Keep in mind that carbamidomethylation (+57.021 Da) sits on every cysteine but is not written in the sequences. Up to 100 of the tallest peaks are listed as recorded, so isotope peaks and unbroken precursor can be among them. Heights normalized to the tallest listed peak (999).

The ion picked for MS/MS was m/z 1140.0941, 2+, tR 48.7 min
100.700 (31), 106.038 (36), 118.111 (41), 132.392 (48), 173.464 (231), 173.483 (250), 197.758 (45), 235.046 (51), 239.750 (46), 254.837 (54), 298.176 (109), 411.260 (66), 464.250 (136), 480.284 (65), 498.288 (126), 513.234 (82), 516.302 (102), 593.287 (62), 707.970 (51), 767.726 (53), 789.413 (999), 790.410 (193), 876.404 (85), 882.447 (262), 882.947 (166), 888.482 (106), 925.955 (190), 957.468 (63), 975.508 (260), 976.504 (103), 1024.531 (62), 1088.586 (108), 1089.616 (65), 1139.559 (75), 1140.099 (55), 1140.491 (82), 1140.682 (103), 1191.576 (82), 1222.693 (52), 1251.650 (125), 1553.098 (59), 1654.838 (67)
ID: LTTLSPAQSEYLSVPVEGPYK, probability 90%
Modifications: none; Formula: C104H163N23O34; Mass error: +0.2 ppm; Protein: Adenosylhomocysteinase (sah1, B6K4J5); Location: 407-427; Residues whose order the peaks leave open: L1-L4, P6-E10, P15-V16, G18-K21
Peak annotations:
y4 464.250
y5 +E 593.287
y7 +PV 789.413
y8 +V 888.482
y9 +S 975.508
y10 +L 1088.586
y11 +Y 1251.650
y16²⁺ 882.447
y17²⁺ +S 925.955
b5 516.302
b11 1191.576
y19-NH3²⁺ 1024.531
b3-H2O 298.176
b4-H2O 411.260
b5-H2O 498.288
y7 isotope 790.410
y16²⁺ isotope 882.947
y9 isotope 976.504

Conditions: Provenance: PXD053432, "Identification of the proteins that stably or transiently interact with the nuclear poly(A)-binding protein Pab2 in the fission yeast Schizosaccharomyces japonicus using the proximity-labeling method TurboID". Sampled organism(s): Schizosaccharomyces japonicus. Sample conditions: material: vegetative cells; genotype: Pab2-TurboID fusion; treatment: bait: Pab2-TurboID proximity labeling; extract: streptavidin enrichment of biotinylated proteins. Protein cleavage by trypsin. Instrument: Orbitrap Fusion (fragmentation by HCD).